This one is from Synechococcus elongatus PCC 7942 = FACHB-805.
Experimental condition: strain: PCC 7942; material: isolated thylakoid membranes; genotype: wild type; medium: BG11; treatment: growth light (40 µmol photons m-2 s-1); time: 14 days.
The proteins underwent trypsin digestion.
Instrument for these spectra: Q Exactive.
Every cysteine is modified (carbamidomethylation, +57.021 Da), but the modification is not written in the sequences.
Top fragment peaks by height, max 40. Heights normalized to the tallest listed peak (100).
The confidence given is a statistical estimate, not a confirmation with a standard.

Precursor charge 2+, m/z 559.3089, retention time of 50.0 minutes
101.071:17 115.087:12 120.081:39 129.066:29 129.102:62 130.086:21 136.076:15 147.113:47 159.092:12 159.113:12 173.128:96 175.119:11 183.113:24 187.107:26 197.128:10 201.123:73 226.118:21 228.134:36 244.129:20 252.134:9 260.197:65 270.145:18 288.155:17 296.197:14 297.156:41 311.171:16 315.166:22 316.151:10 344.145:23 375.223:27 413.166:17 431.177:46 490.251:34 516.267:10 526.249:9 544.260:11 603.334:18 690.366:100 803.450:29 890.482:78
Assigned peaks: y1 147.113; y2 260.197; y3 375.223; y4 490.251; y5 603.334; y6 690.366; y7 803.450; y8 890.482; b2 129.066; b3 228.134; b4 315.166; y1-H2O 129.102; y1-NH3 130.086; b4-H2O 297.156; a2 101.071; int VS-CO 159.113; int SI-CO 173.128; int SI-H2O 183.113; int VS 187.107; int SI 201.123; int GVS-H2O 226.118; int GVS 244.129; int SIS-H2O 270.145; int SIS 288.155; int SID 316.151; int IDD 344.145; int SIDD 431.177
Best hit: AGVSISIDDLK [99%]
Calculated mass: 1116.6027 Da | Error: +0.5 ppm | Intensity explained: 85% | Bonds covered: 9 of 10 | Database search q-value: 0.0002 | Residues whose order the peaks leave open: A1-G2